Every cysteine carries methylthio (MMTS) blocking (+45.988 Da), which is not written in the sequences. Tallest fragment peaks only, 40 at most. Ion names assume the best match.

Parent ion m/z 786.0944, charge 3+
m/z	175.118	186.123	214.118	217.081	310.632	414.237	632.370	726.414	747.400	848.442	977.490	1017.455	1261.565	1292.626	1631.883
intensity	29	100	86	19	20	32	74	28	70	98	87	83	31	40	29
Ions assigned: 175.118 y1, 186.123 a2, 214.118 b2, 217.081 internal SE, 632.370 y6, 726.414 b7, 747.400 y7, 848.442 y8, 977.490 y9, 1292.626 y12
Match: NVVKDAVPIKSEVETN[Deamidated]GTSIVR
Estimated confidence: high
Elemental formula: C101H174N28O36 | Calculated mass: 2355.2646 Da | Mass error: -1.4 ppm | Cleavages seen: 8 of 21 | Protein match: Tricalbin-2 (TCB2, P48231) | Location: 29-50 | Taxon: Saccharomyces cerevisiae | Neutral mass: 2355.261 Da

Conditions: Sample from Saccharomyces cerevisiae. Recorded for this sample: material: whole cell lysate, affinity pulldown eluate; medium: YPD; time: mid-exponential phase. Protease for the digest: trypsin. Which instrument? Q Exactive.